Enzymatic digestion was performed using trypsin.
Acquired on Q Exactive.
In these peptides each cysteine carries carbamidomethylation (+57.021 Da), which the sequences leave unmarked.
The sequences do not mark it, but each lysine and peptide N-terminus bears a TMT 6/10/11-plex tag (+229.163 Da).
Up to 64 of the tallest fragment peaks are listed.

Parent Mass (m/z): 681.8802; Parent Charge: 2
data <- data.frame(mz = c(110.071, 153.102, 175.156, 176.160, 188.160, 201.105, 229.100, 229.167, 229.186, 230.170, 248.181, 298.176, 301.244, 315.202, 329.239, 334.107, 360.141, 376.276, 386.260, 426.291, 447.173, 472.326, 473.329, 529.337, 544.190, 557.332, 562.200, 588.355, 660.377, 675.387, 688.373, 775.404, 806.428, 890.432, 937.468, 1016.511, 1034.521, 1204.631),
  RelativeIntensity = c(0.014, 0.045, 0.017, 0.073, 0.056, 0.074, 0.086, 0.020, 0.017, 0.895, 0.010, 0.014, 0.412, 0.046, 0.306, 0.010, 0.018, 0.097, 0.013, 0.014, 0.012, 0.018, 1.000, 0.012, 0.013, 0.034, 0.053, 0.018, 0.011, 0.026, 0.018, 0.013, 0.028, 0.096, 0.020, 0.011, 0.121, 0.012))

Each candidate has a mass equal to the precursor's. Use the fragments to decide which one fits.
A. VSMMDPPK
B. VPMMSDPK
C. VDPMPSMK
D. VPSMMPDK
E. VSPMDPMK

B, which is VPMMSDPK. Matched b and y ions by option: 5 for A, 13 for B, 3 for C, 7 for D and 3 for E.

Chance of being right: 99%
Fragment matches: {"y2": 473.33, "intact tag": 230.17, "a1": 301.24, "b1": 329.24, "y7": 1034.52, "y1": 376.28, "b6": 890.43, "int. PM": 229.10, "int. PM-CO": 201.11, "int. PMMSD": 562.20, "b3": 557.33, "y5": 806.43, "y4": 675.39, "y6": 937.47, "b4": 688.37, "int. PMM": 360.14, "y3": 588.36, "b2": 426.29, "b5": 775.40, "int. PMMS": 447.17, "a3": 529.34, "a4": 660.38, "y7-H2O": 1016.51, "int. MSD": 334.11}